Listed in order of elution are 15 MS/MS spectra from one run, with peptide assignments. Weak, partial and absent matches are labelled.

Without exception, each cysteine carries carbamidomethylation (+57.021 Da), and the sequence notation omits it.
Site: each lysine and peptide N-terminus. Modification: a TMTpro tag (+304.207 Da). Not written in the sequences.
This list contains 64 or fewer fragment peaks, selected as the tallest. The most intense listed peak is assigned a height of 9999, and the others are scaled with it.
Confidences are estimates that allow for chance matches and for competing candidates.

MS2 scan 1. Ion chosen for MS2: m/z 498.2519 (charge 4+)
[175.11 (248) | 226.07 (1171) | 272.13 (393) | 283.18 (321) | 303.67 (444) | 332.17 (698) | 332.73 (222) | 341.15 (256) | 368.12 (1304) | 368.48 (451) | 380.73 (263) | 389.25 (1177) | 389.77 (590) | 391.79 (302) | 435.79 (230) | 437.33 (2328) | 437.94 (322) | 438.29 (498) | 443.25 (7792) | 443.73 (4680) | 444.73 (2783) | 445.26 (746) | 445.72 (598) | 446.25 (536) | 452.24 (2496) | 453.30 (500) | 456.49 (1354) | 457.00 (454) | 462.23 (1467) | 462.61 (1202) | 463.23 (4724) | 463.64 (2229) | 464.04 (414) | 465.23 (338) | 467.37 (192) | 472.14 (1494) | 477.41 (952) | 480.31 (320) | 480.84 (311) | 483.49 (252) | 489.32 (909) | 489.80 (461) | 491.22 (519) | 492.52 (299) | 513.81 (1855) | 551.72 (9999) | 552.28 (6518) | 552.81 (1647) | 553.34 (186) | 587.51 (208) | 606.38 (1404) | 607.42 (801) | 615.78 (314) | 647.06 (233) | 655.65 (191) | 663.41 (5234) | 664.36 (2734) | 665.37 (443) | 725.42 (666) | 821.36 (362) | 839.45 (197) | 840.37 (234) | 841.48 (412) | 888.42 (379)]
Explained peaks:
175.11 → y1
443.25 → y12+++
452.24 → b1
453.30 → b1 13C
462.61 → y13+++
513.81 → y15+++
551.72 → y10++
606.38 → b3
615.78 → y11++
663.41 → b4 or b11++
888.42 → b6
Proposed peptide: FPGGPQPDPAGSHHER, high
Precursor mass error: +0.4 ppm

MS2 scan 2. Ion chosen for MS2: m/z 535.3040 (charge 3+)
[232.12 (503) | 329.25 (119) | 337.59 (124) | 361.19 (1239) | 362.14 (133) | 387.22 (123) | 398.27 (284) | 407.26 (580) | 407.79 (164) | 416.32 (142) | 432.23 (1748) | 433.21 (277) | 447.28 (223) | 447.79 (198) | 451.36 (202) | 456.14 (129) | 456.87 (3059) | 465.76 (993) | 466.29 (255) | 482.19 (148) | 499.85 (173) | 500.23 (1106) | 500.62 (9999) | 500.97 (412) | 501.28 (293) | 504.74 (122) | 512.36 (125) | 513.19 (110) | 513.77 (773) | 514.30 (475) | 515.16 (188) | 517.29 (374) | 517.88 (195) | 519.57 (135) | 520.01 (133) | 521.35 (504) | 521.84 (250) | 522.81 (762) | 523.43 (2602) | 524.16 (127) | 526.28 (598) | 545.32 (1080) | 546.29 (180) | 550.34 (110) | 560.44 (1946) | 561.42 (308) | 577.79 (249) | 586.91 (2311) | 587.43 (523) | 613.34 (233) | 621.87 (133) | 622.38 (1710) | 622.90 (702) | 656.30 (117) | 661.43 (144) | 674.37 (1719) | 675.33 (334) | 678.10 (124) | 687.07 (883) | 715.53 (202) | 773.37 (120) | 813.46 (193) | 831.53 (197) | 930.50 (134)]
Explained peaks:
232.12 → y2
361.19 → y3
362.14 → y3 13C
407.26 → b6-H2O++
432.23 → y4
433.21 → y4 13C
447.28 → b2
456.87 → b7-H2O++
513.77 → y10-H2O++
521.35 → b8-H2O++
522.81 → y10++
545.32 → y5
546.29 → y5 13C
560.44 → b3
561.42 → b3 13C
586.91 → b9++
613.34 → b10-H2O++
622.38 → b10++
674.37 → y6
675.33 → y6 13C
687.07 → b11++
715.53 → b12++
Proposed peptide: AALPSSVELAEGR, high
Precursor mass error: -0.0 ppm

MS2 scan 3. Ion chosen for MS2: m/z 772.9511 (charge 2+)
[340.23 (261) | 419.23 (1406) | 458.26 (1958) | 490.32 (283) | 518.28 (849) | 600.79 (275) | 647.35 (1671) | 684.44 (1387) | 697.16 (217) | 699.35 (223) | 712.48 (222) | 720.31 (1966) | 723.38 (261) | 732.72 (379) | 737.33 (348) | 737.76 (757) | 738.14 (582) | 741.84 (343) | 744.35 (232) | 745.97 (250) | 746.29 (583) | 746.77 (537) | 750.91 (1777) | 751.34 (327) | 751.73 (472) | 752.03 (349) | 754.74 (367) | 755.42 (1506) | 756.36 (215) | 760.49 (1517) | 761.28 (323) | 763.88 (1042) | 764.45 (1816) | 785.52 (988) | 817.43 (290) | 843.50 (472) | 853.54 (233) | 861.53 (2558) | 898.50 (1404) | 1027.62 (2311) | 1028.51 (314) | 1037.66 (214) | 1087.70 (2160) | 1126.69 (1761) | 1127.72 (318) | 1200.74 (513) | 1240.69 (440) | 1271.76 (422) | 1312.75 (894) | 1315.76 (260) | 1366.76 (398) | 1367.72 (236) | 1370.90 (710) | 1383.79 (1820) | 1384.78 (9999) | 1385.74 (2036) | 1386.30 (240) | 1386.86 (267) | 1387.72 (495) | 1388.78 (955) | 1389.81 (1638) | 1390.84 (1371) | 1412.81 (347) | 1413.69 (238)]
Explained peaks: none made
Proposed peptide: unidentified

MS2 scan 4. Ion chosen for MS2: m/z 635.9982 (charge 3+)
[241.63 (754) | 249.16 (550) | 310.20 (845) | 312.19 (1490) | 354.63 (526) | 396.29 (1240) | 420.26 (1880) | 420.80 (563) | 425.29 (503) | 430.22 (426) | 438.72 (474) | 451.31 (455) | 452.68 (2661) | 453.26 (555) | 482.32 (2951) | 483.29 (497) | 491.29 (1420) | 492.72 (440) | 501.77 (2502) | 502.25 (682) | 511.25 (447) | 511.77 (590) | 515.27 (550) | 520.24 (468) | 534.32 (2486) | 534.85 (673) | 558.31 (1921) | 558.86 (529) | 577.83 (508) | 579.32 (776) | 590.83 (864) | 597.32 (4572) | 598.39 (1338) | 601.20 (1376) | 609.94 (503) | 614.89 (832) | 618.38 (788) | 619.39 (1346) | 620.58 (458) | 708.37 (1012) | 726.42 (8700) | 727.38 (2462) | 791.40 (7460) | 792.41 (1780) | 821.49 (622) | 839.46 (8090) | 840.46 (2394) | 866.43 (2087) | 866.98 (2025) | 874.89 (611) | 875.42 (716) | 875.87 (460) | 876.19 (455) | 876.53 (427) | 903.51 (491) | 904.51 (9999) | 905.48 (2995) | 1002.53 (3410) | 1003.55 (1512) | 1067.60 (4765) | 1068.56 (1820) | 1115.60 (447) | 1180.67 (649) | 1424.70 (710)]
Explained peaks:
241.63 → y4++
310.20 → b2++
312.19 → y2
396.29 → b4++
420.26 → y7++
425.29 → y3
482.32 → y4
483.29 → y4 13C
491.29 → b1
501.77 → y8++
534.32 → b6++
558.31 → y9++
579.32 → y5-H2O
590.83 → b7++
597.32 → y5
598.39 → y5 13C
619.39 → b2
620.58 → b2 13C
708.37 → y12++ or y6-H2O
726.42 → y6
727.38 → y6 13C
791.40 → b4
792.41 → b4 13C
821.49 → y7-H2O
839.46 → y7
840.46 → y7 13C
866.43 → b12++
904.51 → b5
905.48 → b5 13C
1002.53 → y8
1003.55 → y8 13C
1067.60 → b6
1068.56 → b6 13C
1115.60 → y9
1180.67 → b7
1424.70 → b9
Proposed peptide: WQGDLYLEDGLHR, high
Precursor mass error: +1.2 ppm

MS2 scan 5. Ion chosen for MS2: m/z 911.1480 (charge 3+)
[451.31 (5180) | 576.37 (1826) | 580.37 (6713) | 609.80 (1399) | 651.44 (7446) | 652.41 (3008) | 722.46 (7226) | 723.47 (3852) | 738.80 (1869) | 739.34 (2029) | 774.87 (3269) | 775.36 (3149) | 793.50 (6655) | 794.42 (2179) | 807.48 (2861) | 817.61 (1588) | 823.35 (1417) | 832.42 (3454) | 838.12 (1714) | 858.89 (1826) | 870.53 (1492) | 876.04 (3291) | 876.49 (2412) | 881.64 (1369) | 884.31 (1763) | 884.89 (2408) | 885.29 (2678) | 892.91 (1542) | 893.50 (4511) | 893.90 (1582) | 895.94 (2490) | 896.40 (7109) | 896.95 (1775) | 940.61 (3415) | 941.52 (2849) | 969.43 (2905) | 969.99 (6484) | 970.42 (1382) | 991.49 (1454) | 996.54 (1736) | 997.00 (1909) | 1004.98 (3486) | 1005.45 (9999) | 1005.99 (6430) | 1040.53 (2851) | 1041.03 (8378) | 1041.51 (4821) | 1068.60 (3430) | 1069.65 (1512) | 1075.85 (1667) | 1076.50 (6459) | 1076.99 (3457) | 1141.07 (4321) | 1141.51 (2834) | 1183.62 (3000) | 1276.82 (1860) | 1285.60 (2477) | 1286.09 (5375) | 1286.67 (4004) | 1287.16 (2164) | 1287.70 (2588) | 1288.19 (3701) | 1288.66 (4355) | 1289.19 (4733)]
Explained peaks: none made
Proposed peptide: no peptide assigned

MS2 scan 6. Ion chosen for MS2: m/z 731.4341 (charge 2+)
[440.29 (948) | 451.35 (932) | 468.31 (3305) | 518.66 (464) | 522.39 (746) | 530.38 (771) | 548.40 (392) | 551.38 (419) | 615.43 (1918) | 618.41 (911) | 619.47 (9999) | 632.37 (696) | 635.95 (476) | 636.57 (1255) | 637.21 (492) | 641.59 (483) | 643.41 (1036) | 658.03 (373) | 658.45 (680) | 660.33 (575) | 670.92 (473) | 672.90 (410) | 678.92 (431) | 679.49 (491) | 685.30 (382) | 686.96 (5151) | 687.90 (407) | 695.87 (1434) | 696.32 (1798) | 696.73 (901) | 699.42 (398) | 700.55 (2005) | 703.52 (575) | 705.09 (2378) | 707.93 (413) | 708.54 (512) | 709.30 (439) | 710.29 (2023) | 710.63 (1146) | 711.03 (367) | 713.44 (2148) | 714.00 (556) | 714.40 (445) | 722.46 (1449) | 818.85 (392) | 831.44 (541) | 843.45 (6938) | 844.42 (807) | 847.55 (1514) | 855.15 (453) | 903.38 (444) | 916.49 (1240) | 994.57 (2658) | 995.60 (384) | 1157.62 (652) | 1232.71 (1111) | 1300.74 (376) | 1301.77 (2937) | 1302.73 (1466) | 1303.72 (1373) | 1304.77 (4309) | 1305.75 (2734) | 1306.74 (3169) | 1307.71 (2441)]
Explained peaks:
440.29 → a1
468.31 → b1
522.39 → y2
615.43 → b2
619.47 → y3
686.96 → b6++
722.46 → parent-H2O++
843.45 → b4
844.42 → b4 13C
847.55 → y5
994.57 → y6
995.60 → y6 13C
Proposed peptide: YFDIPKA, medium

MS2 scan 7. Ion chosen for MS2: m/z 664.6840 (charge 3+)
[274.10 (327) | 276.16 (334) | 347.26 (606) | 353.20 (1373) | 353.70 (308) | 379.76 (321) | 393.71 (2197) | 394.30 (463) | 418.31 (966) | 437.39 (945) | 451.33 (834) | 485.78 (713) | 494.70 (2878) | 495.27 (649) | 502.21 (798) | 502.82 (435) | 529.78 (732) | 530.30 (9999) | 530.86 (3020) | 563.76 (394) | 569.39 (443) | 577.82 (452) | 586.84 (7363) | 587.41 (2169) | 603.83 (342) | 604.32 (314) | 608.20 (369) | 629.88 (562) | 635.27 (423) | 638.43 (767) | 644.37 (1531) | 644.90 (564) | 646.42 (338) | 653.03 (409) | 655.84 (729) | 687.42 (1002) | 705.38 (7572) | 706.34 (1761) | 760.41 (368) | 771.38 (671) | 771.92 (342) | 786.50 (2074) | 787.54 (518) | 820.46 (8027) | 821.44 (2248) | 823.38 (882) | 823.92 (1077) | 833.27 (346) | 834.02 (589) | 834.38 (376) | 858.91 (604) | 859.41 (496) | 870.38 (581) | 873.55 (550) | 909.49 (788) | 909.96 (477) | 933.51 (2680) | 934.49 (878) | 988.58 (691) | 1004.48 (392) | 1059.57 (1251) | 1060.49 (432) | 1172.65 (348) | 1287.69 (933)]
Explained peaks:
276.16 → y2
347.26 → y3
353.20 → y6++
393.71 → b5++
418.31 → b1
437.39 → b6++
502.82 → y9++
530.30 → b8++
577.82 → b9-H2O++
586.84 → b9++
603.83 → y11++
644.37 → b10++ or y12-H2O++
687.42 → b4
705.38 → y6
706.34 → y6 13C
786.50 → b5
787.54 → b5 13C
820.46 → y7
821.44 → y7 13C
823.92 → b13++
858.91 → b14++
873.55 → b6
909.49 → b15++
933.51 → y8
934.49 → y8 13C
988.58 → b7
1004.48 → y9
1059.57 → b8
1060.49 → b8 13C
1172.65 → b9
1287.69 → b10
Proposed peptide: LGPDVSDALDPNFATR, high
Precursor mass error: +0.9 ppm

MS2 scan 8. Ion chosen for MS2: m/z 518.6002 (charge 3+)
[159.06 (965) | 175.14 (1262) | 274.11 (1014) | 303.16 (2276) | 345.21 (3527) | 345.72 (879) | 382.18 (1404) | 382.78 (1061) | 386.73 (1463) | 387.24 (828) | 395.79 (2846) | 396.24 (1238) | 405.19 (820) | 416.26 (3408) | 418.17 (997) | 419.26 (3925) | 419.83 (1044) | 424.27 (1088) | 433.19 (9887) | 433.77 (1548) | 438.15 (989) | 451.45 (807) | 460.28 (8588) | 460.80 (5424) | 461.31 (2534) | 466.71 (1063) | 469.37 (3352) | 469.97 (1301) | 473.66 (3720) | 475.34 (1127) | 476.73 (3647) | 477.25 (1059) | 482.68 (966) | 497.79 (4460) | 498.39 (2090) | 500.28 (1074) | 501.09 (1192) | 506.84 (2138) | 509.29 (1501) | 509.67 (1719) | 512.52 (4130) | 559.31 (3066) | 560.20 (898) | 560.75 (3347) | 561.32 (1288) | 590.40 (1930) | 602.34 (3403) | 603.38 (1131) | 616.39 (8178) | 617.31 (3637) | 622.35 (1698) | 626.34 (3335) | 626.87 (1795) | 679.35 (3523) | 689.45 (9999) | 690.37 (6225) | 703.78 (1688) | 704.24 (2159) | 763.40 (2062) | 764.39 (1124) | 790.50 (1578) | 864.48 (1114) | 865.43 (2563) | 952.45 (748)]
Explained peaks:
159.06 → imm. W
175.14 → y1
303.16 → y2
345.21 → y5++
416.26 → y3
424.27 → b5-H2O++
433.19 → b5++
438.15 → y6++
466.71 → y7++
476.73 → b6++
512.52 → parent-H2O+++
560.75 → b7-H2O++
602.34 → y4
603.38 → y4 13C
622.35 → b3
626.34 → b8++
679.35 → b4
689.45 → y5
865.43 → b5
952.45 → b6
Proposed peptide: MGEGWSWIQR, high
Precursor mass error: +0.4 ppm

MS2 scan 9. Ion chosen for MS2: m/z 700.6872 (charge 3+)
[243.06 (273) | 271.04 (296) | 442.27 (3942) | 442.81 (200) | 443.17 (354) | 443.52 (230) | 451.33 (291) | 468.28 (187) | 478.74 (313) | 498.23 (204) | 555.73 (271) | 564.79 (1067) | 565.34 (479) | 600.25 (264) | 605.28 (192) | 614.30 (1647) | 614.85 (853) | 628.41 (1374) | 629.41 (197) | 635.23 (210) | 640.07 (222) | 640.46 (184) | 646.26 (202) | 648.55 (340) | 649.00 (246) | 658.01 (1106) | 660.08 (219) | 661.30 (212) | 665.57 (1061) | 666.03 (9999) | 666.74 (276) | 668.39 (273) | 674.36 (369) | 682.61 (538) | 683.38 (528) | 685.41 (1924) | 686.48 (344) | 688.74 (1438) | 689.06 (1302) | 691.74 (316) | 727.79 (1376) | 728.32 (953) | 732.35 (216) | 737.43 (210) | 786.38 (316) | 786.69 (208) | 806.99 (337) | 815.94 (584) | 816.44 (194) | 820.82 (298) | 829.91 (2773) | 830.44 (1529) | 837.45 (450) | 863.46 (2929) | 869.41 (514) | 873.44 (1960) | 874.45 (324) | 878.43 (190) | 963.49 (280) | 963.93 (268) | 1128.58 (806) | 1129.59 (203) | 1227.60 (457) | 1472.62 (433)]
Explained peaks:
442.27 → y4
468.28 → b1
555.73 → b8-H2O++
564.79 → b8++
614.30 → b9++
628.41 → y5
629.41 → y5 13C
649.00 → b10-H2O++
658.01 → b10++
668.39 → y6-NH3
683.38 → b4
685.41 → y6
686.48 → y6 13C
727.79 → b12-H2O++
786.38 → y7
829.91 → b13++
869.41 → b5
873.44 → y8
874.45 → y8 13C
963.49 → b16++
1128.58 → b8
1129.59 → b8 13C
1227.60 → b9
1472.62 → b12
Proposed peptide: YGGTWSGDVSTGWPGLR, high
Precursor mass error: +0.0 ppm

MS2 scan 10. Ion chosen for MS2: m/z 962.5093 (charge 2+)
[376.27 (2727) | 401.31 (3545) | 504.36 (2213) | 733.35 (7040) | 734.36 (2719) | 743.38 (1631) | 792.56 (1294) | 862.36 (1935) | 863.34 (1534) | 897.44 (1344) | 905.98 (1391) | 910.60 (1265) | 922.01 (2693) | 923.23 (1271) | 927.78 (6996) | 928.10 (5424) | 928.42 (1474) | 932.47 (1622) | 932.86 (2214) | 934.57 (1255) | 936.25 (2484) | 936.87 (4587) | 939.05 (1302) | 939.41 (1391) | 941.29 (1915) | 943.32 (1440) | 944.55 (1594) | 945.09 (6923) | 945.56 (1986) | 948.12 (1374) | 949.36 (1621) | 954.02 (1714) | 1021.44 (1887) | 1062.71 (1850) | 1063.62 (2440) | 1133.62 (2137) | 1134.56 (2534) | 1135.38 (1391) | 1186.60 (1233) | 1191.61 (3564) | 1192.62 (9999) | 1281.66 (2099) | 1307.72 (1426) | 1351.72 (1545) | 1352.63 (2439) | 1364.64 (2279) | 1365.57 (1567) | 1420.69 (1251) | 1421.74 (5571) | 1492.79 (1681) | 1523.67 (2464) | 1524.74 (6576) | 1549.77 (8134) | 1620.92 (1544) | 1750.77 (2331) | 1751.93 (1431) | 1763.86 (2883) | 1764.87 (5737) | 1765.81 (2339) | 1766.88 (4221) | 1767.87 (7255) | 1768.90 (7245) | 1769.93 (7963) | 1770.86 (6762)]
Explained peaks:
376.27 → b1
401.31 → y3
504.36 → b3
733.35 → b6
734.36 → b6 13C
862.36 → b7
949.36 → b8
1062.71 → y10
1133.62 → b10
1191.61 → y11
1351.72 → b12
1420.69 → y14
1523.67 → b14
Proposed peptide: AGAGGDESALFAGDLLR, fairly high
Precursor mass error: +0.9 ppm

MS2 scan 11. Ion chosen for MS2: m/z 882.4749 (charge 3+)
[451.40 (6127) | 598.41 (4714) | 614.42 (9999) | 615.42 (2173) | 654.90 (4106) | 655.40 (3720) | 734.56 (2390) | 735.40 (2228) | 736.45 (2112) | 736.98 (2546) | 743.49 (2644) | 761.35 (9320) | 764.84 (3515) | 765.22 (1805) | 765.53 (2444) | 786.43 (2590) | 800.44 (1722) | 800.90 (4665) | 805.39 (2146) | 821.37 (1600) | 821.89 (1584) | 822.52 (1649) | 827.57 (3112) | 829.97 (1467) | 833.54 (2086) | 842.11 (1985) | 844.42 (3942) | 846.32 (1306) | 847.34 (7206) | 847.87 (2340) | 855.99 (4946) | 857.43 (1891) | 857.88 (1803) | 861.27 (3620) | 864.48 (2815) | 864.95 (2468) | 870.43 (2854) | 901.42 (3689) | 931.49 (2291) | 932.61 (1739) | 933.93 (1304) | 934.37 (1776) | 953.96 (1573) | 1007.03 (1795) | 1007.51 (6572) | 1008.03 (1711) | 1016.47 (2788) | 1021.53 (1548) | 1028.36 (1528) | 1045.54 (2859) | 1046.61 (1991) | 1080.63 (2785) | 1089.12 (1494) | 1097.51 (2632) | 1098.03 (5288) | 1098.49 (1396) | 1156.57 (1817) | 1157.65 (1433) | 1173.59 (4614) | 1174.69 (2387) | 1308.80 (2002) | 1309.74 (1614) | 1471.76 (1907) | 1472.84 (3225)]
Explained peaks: none made
Proposed peptide: not identified

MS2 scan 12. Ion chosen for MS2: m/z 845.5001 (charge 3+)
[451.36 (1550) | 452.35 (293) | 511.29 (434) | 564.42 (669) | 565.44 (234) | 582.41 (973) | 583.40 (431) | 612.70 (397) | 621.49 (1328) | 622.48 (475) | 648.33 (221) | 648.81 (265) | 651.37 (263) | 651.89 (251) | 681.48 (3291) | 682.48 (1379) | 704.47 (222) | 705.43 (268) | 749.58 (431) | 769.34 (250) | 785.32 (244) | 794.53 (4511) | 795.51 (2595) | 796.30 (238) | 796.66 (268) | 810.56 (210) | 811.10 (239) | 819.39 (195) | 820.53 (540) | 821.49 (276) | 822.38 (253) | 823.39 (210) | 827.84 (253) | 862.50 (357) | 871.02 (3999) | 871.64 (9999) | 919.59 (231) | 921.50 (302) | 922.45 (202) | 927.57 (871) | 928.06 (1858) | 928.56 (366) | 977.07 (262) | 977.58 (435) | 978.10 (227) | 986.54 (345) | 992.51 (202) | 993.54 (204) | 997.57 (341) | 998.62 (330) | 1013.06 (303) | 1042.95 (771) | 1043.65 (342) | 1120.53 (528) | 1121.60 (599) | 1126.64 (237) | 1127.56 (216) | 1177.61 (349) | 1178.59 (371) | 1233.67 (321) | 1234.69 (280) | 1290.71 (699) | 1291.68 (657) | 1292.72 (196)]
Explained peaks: none made
Proposed peptide: unidentified

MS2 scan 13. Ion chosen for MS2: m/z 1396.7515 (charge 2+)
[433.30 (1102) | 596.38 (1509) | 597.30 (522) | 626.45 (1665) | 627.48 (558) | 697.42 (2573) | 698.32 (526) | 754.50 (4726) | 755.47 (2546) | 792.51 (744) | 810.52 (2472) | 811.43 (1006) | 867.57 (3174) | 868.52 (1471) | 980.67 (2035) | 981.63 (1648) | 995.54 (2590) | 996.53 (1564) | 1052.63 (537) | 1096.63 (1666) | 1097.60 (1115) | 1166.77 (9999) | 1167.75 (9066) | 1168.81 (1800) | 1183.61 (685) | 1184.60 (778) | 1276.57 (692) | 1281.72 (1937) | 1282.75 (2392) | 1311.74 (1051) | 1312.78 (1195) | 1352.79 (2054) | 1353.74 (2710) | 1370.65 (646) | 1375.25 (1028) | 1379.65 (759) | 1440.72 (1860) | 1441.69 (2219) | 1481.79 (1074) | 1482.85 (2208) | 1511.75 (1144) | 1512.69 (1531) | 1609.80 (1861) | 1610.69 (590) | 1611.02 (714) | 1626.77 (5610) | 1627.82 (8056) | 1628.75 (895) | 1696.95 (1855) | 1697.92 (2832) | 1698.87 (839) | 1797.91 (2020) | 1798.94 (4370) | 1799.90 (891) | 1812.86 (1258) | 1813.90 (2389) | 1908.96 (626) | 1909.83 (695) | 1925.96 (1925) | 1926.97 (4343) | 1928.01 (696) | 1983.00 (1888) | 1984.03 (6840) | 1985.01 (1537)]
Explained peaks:
433.30 → b1
596.38 → b2
597.30 → b2 13C
626.45 → y6
627.48 → y6 13C
697.42 → b3 or y7
754.50 → y8
755.47 → y8 13C
792.51 → b4-H2O
810.52 → b4
811.43 → b4 13C
867.57 → y9
868.52 → y9 13C
980.67 → y10
995.54 → b6
996.53 → b6 13C
1096.63 → b7
1097.60 → b7 13C
1166.77 → y11
1167.75 → y11 13C
1183.61 → b8
1281.72 → y12
1311.74 → b9
1352.79 → y13
1440.72 → b10
1481.79 → y14
1511.75 → b11
1609.80 → y15 or b12-NH3
1626.77 → b12
1696.95 → y16
1797.91 → y17
1812.86 → b13
1925.96 → b14 or y18
1983.00 → y19
Proposed peptide: QYTLGQTSQEADWLIGAGLLAPR, high
Precursor mass error: +2.0 ppm

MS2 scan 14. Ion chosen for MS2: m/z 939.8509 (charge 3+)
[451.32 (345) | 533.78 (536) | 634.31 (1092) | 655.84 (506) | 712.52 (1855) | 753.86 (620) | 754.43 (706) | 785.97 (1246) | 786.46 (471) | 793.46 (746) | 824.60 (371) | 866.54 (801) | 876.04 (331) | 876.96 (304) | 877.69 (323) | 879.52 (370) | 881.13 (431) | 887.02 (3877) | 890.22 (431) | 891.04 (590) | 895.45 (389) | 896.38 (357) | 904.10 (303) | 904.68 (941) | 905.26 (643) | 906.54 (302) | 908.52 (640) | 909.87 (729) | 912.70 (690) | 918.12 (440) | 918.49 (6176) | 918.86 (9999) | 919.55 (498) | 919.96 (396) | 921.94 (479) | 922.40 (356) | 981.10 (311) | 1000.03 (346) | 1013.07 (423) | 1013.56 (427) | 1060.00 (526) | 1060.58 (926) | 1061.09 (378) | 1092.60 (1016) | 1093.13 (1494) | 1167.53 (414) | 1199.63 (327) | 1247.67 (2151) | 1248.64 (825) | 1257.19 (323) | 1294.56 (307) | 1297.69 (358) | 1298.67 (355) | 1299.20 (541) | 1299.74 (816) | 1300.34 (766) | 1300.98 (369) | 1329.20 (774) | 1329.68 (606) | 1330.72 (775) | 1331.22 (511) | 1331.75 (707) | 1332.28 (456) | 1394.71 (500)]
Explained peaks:
634.31 → b3
712.52 → b7++
754.43 → y13++
785.97 → b8++
793.46 → y7
891.04 → b10++
908.52 → y8
1013.07 → b12++
1092.60 → y16++
1199.63 → y18++
1247.67 → y11
1248.64 → y11 13C
1394.71 → y12
Proposed peptide: DVDKPFLM[Oxidation]PIEDVFTITGR, high
Precursor mass error: +1.0 ppm

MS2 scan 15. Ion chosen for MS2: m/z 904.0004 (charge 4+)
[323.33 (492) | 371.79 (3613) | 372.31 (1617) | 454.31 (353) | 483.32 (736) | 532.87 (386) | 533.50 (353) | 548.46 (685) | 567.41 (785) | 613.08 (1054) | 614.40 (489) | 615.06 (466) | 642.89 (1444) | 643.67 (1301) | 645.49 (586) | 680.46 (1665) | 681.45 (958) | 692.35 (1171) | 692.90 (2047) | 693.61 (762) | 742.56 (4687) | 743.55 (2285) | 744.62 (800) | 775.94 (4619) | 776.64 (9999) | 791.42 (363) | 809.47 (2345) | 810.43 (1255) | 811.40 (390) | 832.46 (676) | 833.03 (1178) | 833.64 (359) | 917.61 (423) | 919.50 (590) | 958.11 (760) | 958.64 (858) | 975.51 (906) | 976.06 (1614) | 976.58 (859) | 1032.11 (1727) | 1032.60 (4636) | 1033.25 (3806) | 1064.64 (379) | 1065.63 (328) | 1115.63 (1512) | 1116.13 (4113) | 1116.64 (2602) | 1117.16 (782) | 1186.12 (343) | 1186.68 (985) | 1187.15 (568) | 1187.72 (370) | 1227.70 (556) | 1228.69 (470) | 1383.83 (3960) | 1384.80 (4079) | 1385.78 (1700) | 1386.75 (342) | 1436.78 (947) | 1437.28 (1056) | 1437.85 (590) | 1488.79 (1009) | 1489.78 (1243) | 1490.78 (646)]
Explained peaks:
323.33 → y3++
371.79 → y4++
548.46 → y2
613.08 → y10++
642.89 → b9++
645.49 → y3
692.35 → b10++
742.56 → y4
743.55 → y4 13C
775.94 → y14++
832.46 → y15++
917.61 → b6
975.51 → b15++
1032.11 → b16++
1064.64 → b7
1115.63 → y20++
1186.12 → b20-H2O++
1227.70 → b8
1228.69 → b8 13C
1383.83 → b10
1384.80 → b10 13C
1489.78 → y27-NH3++ or y27-H2O++
Proposed peptide: LAELADFYGVPVQELLPGTAPGGAAEPPPK, fairly high
Precursor mass error: -0.3 ppm

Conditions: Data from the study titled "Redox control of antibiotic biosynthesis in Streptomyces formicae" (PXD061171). The analysed material came from Streptomyces formicae. Conditions of this sample: material: whole-cell biomass; medium: SFM agar; time: 5 days growth. Protease used: trypsin. Measured on Orbitrap Eclipse (CID). Fragments were measured at unit resolution, so match them within 0.5 m/z.